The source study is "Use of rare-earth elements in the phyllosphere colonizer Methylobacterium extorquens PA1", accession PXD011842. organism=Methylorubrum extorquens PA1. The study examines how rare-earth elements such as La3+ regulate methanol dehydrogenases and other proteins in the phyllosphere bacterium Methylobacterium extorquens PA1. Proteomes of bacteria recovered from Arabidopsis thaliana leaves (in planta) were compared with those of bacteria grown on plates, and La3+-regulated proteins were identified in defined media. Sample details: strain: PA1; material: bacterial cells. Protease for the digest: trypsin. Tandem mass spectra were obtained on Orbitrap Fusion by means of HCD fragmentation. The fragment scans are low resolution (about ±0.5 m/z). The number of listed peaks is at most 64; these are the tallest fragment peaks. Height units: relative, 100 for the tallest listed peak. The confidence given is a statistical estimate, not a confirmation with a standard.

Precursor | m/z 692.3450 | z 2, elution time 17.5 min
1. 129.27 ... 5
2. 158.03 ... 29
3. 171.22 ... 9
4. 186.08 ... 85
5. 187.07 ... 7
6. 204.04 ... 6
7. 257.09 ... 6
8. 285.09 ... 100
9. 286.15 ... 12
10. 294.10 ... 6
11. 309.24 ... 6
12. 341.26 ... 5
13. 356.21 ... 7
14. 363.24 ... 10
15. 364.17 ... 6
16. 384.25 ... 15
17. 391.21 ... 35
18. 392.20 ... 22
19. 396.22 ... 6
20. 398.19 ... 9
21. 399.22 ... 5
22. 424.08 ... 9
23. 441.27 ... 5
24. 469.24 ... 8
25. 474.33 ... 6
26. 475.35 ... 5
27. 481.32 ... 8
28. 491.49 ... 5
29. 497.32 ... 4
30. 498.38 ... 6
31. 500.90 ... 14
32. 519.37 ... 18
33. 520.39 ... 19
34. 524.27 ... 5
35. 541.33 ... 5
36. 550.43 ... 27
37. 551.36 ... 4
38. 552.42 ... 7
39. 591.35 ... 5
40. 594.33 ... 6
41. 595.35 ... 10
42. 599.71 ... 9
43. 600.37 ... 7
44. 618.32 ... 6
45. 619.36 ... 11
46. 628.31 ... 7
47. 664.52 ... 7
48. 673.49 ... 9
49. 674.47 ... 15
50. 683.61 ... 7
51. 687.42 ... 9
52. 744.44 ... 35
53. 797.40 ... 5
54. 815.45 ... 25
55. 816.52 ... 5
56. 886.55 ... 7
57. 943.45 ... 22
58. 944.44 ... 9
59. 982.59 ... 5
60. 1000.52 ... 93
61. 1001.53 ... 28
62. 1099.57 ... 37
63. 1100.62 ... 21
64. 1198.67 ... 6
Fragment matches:
- 204.04: y2
- 341.26: y3
- 398.19: y4
- 469.24: y5
- 600.37: y6
- 687.42: y7
- 744.44: y8
- 815.45: y9
- 886.55: y10
- 943.45: y11
- 1000.52: y12
- 500.90: y12++
- 1099.57: y13
- 550.43: y13++
- 1198.67: y14
- 599.71: y14++
- 186.08: b2
- 285.09: b3
- 384.25: b4
- 441.27: b5
- 498.38: b6
- 619.36: b15++
- 797.40: y9-H2O
- 982.59: y12-H2O
- 481.32: b6-NH3
- 158.03: a2
- 257.09: a3
- 356.21: a4
- 541.33: a7
- 816.52: y9 13C
- 944.44: y11 13C
- 1001.53: y12 13C
- 1100.62: y13 13C
Match: [Carbamidomethyl]-GAVVGGAAGSMAGHGK [70%]; alternatively none of these [30%]